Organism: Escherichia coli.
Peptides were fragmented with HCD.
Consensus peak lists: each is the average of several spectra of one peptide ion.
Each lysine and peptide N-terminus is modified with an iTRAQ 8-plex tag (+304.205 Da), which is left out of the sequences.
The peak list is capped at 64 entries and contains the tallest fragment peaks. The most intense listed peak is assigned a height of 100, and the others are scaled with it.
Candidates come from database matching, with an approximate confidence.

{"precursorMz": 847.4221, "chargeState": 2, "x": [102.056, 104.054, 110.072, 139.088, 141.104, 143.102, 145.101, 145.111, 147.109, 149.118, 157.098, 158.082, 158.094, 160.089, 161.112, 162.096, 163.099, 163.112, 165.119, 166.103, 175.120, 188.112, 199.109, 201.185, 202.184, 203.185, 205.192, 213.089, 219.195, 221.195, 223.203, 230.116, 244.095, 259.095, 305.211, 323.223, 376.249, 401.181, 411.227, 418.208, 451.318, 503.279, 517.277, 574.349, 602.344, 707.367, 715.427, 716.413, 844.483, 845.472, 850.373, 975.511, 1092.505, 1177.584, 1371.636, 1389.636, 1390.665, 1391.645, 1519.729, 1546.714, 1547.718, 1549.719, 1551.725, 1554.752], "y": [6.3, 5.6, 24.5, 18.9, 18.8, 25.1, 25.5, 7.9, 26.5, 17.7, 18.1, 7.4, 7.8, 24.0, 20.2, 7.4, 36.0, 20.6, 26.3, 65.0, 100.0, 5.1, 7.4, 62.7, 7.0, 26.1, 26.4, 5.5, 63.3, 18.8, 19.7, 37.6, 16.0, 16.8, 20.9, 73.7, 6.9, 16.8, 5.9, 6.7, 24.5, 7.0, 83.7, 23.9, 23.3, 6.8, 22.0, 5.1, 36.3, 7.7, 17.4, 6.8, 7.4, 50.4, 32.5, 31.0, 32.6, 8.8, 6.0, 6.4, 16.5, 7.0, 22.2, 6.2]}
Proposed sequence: Q(-17.03)SVLEMSDVNER
Confidence: firm
Close rivals: none found
Modified residues: cyclisation to pyroglutamate on Q1
Share of listed intensity explained: 34%
Species: Escherichia coli
Fragment assignments:
E immonium	102.056
M immonium	104.054
y1-NH3	158.094
y1	175.120
intact tag	305.211
y3-NH3	401.181
y3	418.208
b2	503.279
y4	517.277
a3	574.349
b3	602.344
b4	715.427
b5	844.483
b5 iso1	845.472
y7	850.373
b6	975.511
y9	1092.505
b8	1177.584
b10	1390.665
b11	1519.729